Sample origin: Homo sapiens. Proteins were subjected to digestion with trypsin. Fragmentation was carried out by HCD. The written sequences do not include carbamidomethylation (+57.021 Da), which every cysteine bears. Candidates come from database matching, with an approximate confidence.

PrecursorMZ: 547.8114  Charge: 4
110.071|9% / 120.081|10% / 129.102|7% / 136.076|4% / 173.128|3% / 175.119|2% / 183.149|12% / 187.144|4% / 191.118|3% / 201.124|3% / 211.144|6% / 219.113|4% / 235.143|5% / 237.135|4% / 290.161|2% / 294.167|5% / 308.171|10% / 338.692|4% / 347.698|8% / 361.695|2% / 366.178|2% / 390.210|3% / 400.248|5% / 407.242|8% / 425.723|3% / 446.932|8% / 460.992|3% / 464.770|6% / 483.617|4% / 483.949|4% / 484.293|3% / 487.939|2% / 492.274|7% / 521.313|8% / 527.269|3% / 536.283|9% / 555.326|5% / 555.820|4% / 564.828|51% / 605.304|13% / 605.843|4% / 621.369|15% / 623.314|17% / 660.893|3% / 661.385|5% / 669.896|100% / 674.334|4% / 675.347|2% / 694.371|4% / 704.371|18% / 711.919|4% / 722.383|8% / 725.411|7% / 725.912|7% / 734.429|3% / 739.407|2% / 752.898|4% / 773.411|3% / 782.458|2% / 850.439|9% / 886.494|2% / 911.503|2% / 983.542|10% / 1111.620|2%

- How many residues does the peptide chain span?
  20 residues in total.

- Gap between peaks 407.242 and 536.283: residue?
  For a gap of 129.041, the match is glutamate (E), with residue mass 129.043.

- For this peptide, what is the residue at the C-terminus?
  Arginine (R).

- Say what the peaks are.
  669.90: y(12) 2+; 564.83: y(10) 2+; 704.37: b(7)-H2O; 623.31: b(6); 621.37: y(11) 2+; 605.30: b(6)-H2O; 183.15: internal PL-CO; 308.17: b(3); 536.28: b(5); 850.44: b(8); 110.07: H immonium; 722.38: b(7); 407.24: b(4); 521.31: y(9) 2+; 446.93: y(12) 3+; 725.91: y(13)-NH3 2+ isotope; 725.41: y(13)-NH3 2+; 211.14: internal PL; 464.77: y(8) 2+; 400.25: y(7) 2+; 661.39: y(12)-NH3 2+; 237.14: internal VH; 555.82: y(10)-H2O 2+; 660.89: y(12)-H2O 2+; 201.12: internal LS; 425.72: b(8) 2+; 484.29: y(4)-NH3; 173.13: internal LS-CO; 175.12: y(1); 366.18: internal HVE; 1111.62: y(10)-NH3; 911.50: y(8)-NH3; 361.70: b(7) 2+; 290.16: b(3)-H2O; 782.46: y(7)-NH3

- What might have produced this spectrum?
  AVHVESVQPLSLENLALRGR
P(correct): 0.99

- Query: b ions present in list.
  b3, b4, b5, b6, b7 and b8.

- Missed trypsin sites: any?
  1, after R18.